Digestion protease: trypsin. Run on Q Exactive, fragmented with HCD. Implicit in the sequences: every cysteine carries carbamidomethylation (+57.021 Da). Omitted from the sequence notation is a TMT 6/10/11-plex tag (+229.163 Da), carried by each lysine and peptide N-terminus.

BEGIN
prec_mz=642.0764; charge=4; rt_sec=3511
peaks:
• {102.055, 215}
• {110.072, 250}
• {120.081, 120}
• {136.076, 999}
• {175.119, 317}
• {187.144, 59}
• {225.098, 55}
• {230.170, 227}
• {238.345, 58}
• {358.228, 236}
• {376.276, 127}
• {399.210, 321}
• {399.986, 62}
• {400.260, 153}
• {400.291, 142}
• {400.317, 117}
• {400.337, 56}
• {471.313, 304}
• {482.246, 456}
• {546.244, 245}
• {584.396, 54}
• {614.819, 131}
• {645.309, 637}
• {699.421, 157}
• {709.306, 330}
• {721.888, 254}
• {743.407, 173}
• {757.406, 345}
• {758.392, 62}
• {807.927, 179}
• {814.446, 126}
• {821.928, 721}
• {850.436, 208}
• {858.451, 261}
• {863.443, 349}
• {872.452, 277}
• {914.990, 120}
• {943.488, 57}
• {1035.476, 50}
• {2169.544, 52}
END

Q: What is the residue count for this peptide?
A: 19 residues in total.

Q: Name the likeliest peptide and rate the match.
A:
- QLLDDEERITAETLYM[+15.9949]SHR [very strong]

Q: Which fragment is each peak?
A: imm(E) 102.055, imm(H) 110.072, imm(Y) 136.076, y1 175.119, int(SH) 225.098, intact tag 230.170, b1 358.228, y3 399.210, b2 471.313, y4-CH4SO 482.246, y4 546.244, b3 584.396, b8++ 614.819, y5-CH4SO 645.309, b4 699.421, y5 709.306, b10++ 721.888, b11++ 757.406, y6-CH4SO 758.392, b5 814.446, b12++ 821.928, b13-H2O++ 863.443, b13++ 872.452, b6 943.488

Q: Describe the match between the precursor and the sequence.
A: +0.8 ppm, based on a calculated m/z of 642.0759.

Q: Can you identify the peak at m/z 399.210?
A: The signal at m/z 399.210 corresponds to y3, namely the last 3 residues (SHR), charge 1+.

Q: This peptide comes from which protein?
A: Extended synaptotagmin-1 (Esyt1, Q9Z1X1), residues 99 to 117.